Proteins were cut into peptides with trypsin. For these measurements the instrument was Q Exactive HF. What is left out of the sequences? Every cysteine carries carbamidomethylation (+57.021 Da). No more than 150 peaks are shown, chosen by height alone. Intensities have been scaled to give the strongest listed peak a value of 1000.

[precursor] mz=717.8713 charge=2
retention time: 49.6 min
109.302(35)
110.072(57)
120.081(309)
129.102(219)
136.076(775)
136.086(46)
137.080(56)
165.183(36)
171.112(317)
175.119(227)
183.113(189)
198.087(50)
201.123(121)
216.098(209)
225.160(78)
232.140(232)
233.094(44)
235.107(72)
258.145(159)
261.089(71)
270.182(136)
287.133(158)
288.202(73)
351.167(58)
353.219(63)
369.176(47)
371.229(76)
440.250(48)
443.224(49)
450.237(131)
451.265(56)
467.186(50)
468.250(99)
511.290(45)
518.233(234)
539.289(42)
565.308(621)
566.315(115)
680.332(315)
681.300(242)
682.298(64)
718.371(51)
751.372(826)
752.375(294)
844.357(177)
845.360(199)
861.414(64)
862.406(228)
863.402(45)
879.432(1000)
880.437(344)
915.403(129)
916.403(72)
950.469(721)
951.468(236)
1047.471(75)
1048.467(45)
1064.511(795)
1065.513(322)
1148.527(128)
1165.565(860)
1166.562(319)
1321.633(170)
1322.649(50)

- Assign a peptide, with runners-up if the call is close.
  IGVTNAQADNYLR
Posterior probability: 0.99

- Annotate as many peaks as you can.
    136.076 Imm-Y
  137.080 Imm-Y iso1
  171.112 b2
  175.119 y1
  183.113 VT-H2O internal
  198.087 TN-H2O internal
  201.123 VT internal
  216.098 TN internal
  258.145 GVT internal
  270.182 b3
  287.133 TNA internal
  288.202 y2
  353.219 b4-H2O
  371.229 b4
  451.265 y3
  468.250 b5-NH3
  565.308 y4
  566.315 y4 iso1
  680.332 y5
  751.372 y6
  752.375 y6 iso1
  861.414 y7-H2O
  862.406 y7-NH3
  863.402 y7-NH3 iso1
  879.432 y7
  880.437 y7 iso1
  950.469 y8
  951.468 y8 iso1
  1064.511 y9
  1065.513 y9 iso1
  1148.527 y10-NH3
  1165.565 y10
  1166.562 y10 iso1